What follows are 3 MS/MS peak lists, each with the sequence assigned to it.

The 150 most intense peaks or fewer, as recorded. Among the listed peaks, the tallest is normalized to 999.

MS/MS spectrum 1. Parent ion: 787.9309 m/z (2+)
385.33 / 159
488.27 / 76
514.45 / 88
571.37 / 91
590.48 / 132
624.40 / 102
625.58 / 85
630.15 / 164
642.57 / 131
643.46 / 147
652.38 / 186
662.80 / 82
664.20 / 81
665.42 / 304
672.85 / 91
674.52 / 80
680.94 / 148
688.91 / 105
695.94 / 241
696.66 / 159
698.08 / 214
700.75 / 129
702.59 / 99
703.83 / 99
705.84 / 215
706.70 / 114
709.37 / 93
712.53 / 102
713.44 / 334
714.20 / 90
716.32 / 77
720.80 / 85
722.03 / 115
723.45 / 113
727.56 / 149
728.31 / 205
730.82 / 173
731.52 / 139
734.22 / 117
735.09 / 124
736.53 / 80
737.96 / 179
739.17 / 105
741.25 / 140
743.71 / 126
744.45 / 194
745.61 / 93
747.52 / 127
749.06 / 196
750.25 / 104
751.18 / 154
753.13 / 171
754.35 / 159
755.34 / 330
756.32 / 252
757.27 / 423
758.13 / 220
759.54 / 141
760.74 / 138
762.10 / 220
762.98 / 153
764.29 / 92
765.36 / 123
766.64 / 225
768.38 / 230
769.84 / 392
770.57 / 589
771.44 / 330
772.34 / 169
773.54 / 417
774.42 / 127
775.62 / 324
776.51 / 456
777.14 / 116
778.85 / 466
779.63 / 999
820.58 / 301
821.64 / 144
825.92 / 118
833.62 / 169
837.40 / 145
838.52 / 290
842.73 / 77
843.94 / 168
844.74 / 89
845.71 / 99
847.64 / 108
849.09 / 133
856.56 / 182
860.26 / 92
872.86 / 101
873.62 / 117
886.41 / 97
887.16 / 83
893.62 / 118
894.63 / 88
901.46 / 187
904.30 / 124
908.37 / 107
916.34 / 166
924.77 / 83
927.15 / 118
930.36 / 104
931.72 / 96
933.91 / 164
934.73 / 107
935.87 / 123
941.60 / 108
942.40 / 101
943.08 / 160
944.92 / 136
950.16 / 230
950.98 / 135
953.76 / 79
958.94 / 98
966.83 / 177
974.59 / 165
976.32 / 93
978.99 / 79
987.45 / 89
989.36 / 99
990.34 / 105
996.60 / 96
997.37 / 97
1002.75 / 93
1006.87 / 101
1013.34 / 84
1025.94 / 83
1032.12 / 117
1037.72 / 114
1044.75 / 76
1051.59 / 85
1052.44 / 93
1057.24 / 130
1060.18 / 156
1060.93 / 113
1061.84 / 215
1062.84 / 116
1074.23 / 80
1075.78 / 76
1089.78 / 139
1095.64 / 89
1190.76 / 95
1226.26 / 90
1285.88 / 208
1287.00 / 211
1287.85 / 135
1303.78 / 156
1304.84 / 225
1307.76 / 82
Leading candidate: VLSDVQLNGYTIPR (almost certain, 99%)
Modifications: none | Mass error: +0.5 ppm | Backbone bonds with an ion: 6 of 13 | Order not fixed by the main ion series: V1-V5, N8-Y10, P13-R14
Fragment annotation:
mz,ion
385.33,y3
820.58,y7
514.45,b5
642.57,b6
755.34,b7
1089.78,b10
1190.76,b11
1303.78,b12
1044.75,y9-NH3
624.40,b6-H2O
778.85,precursor-H2O²⁺
821.64,y7+i

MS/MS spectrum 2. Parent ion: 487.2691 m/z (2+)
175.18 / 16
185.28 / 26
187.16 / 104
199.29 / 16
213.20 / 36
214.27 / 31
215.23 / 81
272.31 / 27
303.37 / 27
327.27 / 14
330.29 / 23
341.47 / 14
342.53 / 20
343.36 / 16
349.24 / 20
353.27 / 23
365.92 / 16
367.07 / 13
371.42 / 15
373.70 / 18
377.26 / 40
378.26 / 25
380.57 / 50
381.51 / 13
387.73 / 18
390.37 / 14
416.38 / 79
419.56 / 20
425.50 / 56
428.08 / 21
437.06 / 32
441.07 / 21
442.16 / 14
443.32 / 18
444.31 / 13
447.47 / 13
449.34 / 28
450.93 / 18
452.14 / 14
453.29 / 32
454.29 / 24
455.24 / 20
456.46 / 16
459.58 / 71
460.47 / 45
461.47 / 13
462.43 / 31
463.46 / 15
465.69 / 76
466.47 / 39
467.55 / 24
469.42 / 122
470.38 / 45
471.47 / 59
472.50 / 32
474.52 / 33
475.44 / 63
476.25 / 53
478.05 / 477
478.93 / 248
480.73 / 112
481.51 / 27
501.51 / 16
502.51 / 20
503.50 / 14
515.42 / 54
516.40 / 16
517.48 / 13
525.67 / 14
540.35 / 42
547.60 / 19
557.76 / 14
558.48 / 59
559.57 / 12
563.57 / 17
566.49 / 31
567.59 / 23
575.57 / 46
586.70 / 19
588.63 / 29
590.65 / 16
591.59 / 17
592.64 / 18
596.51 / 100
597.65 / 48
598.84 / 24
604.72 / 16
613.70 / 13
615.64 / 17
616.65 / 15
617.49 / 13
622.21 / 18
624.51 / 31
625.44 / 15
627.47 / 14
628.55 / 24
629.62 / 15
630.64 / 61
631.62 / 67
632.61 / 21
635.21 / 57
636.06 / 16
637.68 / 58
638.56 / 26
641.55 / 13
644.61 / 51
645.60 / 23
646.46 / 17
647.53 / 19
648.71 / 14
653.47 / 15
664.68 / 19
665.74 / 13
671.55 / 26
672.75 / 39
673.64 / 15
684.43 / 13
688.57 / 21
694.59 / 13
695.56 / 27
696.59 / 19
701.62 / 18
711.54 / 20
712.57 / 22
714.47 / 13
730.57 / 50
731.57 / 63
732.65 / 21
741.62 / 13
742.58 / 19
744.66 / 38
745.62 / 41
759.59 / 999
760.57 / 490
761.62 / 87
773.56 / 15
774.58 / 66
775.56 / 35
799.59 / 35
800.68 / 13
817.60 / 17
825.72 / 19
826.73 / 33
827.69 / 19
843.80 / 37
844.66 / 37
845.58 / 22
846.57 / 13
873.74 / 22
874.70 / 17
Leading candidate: TIDEVIQR (almost certain, 99%)
Modifications: none | Mass error: -0.4 ppm | Backbone bonds with an ion: 6 of 7 | Order not fixed by the main ion series: T1-I2
Fragment annotation:
mz,ion
303.37,y2
416.38,y3
515.42,y4
759.59,y6
215.23,b2
330.29,b3
558.48,b5
671.55,b6
799.59,b7
540.35,b5-H2O
187.16,a2
478.05,precursor-H2O²⁺
516.40,y4+i
559.57,b5+i
760.57,y6+i
800.68,b7+i

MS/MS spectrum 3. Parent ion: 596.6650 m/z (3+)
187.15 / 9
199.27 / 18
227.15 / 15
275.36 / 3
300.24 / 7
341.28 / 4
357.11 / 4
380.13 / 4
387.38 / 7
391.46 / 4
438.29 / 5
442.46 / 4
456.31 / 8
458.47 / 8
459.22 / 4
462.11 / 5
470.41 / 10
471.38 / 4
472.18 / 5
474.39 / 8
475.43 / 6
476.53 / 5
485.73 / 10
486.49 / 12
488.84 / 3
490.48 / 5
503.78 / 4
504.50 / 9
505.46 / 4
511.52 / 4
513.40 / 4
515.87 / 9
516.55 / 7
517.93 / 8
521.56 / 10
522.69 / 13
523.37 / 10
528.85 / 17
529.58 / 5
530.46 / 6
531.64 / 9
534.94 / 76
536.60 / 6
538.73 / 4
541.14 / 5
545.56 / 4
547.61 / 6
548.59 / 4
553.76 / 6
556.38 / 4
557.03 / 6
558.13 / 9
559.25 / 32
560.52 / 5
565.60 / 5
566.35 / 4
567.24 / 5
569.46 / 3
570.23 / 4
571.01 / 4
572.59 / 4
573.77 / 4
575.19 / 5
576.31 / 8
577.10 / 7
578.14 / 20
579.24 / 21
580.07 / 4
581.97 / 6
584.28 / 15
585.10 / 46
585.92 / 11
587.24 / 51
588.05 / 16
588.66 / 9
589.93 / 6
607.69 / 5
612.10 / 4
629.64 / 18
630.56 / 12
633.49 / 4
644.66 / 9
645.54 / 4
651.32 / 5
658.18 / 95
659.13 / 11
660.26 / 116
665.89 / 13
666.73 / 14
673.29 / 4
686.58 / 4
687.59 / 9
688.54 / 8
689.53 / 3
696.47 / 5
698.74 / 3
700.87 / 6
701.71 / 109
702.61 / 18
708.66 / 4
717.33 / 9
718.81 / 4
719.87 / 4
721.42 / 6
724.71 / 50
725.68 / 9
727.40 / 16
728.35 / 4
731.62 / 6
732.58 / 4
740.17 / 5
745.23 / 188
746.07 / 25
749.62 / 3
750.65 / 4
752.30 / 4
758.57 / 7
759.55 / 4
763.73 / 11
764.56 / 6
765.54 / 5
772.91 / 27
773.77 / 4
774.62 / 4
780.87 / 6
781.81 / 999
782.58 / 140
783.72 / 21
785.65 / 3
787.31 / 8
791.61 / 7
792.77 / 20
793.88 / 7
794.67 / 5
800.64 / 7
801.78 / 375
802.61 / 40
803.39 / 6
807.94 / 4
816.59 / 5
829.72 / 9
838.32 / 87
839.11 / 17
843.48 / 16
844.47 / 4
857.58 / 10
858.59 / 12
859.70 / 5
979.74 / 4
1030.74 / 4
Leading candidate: SVLSSGARPEQFAALVR (highly likely, 90%)
Modifications: none | Mass error: +2.3 ppm | Backbone bonds with an ion: 3 of 16 | Order not fixed by the main ion series: S1-V2, G6-R17
Fragment annotation:
mz,ion
658.18,y12²⁺
745.23,y14²⁺
801.78,y15²⁺
534.94,y15³⁺
838.32,b9-NH3
701.71,y13²⁺ or b14²⁺

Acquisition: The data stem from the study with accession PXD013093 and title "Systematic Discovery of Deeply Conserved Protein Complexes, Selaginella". The sample was sourced from Selaginella moellendorffii. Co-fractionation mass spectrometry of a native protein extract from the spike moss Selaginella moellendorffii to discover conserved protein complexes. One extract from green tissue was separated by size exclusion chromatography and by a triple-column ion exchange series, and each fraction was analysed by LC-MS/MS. The enzyme used for digestion was trypsin. These spectra were measured on Orbitrap Fusion Lumos. Expect fragment mass errors of up to 0.5 m/z.